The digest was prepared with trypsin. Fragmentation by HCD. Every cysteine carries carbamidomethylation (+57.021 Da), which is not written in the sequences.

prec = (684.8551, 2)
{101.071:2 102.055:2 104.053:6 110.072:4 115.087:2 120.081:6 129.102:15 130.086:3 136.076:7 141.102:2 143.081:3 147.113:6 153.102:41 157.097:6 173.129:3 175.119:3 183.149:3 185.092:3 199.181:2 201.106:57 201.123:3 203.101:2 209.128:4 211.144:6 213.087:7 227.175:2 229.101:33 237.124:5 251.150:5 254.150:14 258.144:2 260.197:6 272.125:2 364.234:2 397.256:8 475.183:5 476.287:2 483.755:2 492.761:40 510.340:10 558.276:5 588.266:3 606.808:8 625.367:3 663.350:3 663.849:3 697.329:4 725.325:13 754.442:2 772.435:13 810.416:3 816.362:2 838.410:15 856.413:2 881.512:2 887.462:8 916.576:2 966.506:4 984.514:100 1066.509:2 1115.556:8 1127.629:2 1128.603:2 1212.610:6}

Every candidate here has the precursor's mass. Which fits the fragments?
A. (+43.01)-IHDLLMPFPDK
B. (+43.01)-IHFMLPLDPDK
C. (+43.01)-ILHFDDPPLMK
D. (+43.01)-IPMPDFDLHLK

(+43.01)-IPMPDFDLHLK, choice D. Matches (b and y ions) = 4 for A, 4 for B, 4 for C and 15 for D.

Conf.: 99%
Assignments:
M immonium	104.053
H immonium	110.072
F immonium	120.081
a1	129.102
y1-17	130.086
y1	147.113
b1	157.097
int(PD-28)	185.092
int(PM-28)	201.106
int(PD)	213.087
int(PM)	229.101
int(LH)	251.150
b2	254.150
y2	260.197
int(LHL)	364.234
y3	397.256
int(PDFD)	475.183
y8-18^2+	483.755
y8^2+	492.761
y4	510.340
y9^2+	558.276
int(PDFDL)	588.266
y10^2+	606.808
y5	625.367
int(PDFDLH)	725.325
y6	772.435
y7	887.462
y8-18	966.506
y8	984.514
y9	1115.556
y10	1212.610